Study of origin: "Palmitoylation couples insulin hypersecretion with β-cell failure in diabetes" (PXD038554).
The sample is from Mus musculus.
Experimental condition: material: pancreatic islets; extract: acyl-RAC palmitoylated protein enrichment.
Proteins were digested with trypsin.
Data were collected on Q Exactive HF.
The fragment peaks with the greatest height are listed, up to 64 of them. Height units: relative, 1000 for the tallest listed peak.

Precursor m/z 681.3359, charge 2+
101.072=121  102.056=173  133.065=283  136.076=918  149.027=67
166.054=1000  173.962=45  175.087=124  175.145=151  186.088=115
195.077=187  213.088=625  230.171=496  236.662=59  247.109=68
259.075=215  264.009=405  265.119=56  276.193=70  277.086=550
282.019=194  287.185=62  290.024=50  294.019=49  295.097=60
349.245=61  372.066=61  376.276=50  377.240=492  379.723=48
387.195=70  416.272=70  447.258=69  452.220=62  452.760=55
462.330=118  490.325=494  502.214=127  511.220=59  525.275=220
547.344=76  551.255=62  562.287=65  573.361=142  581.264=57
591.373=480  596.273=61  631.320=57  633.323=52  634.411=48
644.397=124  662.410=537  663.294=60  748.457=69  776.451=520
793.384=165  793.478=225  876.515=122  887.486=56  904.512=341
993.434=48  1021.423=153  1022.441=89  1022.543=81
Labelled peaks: 101.07: Imm-Q, 102.06: Imm-E, 136.08: Imm-Y, 166.05: y(1), 186.09: internal-AN, 230.17: intact tag, 277.09: y(2)-H2O, 295.10: y(2), 349.25: a(1), 377.24: b(1), 462.33: a(2), 490.33: b(2), 573.36: b(3)-H2O, 591.37: b(3), 634.41: a(4), 644.40: b(4)-H2O, 662.41: b(4), 748.46: a(5), 776.45: b(5), 876.52: a(6), 887.49: b(6)-NH3, 904.51: b(6)
Candidate: (+229.16)-FITANQYEM(+15.99) (99%)
Mods: a TMT 6/10/11-plex tag on the N-terminus and oxidation on M9 | Intensity explained: 59% | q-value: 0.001 | Source protein: Tetraspanin-7 (Tspan7, Q62283) | Neutral mass: 1360.657 Da | Stretches of unproven order: none